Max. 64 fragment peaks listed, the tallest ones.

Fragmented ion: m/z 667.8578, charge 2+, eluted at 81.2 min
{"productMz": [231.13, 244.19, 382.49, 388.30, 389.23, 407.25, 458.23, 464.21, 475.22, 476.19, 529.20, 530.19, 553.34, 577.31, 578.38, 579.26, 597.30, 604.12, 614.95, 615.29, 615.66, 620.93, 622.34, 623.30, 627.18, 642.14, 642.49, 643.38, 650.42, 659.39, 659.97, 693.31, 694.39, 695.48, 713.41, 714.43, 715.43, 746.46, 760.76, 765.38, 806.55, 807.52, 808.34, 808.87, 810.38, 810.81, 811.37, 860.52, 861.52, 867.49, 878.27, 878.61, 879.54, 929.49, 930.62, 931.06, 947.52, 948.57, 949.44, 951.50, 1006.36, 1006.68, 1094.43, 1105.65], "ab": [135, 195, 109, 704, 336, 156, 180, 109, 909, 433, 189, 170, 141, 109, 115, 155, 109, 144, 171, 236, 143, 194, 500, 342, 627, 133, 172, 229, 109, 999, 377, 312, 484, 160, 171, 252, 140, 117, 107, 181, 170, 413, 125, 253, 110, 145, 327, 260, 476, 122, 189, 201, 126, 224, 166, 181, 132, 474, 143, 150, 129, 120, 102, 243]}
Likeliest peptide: VMVQALAFSPSGK
How sure: high
Chemical formula: C60H99N15O17S | Theoretical neutral mass: 1333.7064 Da | Error: -4.0 ppm | Backbone bonds with an ion: 7 of 12 | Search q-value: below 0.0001 | Protein match: Cilia- and flagella-associated protein 52 (AB1Y20_020714, A0AB34JYV6) | Residues: 110-122 | Protein's organism: Prymnesium parvum | Neutral mass: 1333.701 Da | Residues whose order the peaks leave open: V1-M2, V3-Q4, P10-K13
Ions assigned: 388.30 (y4), 475.22 (y5), 622.34 (y6), 693.31 (y7), 806.55 (y8), 231.13 (b2), 458.23 (b4), 529.20 (b5), 642.49 (b6), 713.41 (b7), 860.52 (b8), 947.52 (b9), 929.49 (b9-H2O), 930.62 (b9-H2O 13C)

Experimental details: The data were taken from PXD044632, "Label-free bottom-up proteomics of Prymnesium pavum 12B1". Organism(s): Prymnesium parvum. Protein digestion was performed with trypsin. Measured on Orbitrap Fusion (CID). The fragment scans are low resolution (about ±0.5 m/z).